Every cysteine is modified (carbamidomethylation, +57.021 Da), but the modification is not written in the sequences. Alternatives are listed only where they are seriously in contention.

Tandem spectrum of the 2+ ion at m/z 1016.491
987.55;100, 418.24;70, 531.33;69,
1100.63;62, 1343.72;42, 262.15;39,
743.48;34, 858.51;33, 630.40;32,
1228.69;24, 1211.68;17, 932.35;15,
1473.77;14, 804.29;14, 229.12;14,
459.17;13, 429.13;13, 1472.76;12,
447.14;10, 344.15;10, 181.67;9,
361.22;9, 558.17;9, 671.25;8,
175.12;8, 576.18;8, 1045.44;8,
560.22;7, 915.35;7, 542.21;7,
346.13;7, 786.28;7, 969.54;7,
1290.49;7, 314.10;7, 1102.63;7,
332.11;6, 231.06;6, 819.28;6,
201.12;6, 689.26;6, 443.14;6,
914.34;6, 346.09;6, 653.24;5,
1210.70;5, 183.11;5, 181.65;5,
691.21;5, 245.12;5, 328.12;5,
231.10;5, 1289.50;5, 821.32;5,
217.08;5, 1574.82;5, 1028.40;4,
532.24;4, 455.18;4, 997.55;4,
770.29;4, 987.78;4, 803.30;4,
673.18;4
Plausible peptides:
1. LDDDTEDQIEDLVLGVSR 0.99
Calculated mass: 2030.9644 Da; Explained intensity: 86%; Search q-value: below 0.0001; Source protein: Phosphoglucosamine mutase (glmM, P9WN41); Location: 121-138; Taxon: Mycobacterium tuberculosis; Neutral mass: 2030.967 Da; Order taken from the database: L1-D2
Peak labels: 175.12 y1, 201.12 a2, 217.08 int(DT), 229.12 b2, 231.06 int(DD), 231.10 int(TE), 245.12 y2-NH3, 262.15 y2, 314.10 int(DDT-H2O), 328.12 int(DTE-H2O), 332.11 int(DDT), 344.15 b3, 346.09 int(DDD), 346.13 int(DTE), 361.22 y3, 418.24 y4, 447.14 int(DDDT), 459.17 b4, 531.33 y5, 542.21 b5-H2O, 560.22 b5, 630.40 y6, 671.25 b6-H2O, 689.26 b6, 743.48 y7, 786.28 b7-H2O, 804.29 b7, 858.51 y8, 914.34 b8-H2O, 932.35 b8, 969.54 y9-H2O, 987.55 y9, 1028.40 b9-NH3, 1045.44 b9, 1100.63 y10, 1211.68 y11-NH3, 1228.69 y11, 1289.50 b11, 1290.49 b11 isotope, 1343.72 y12, 1472.76 y13, 1473.77 y13 isotope

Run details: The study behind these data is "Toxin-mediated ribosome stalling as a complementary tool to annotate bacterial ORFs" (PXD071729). The origin of the sample is Mycobacterium tuberculosis H37Rv. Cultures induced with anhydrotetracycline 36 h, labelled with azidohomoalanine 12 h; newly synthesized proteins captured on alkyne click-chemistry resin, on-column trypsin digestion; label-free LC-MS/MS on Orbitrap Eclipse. Peptides were produced with trypsin as the protease. The instrument was Orbitrap Eclipse.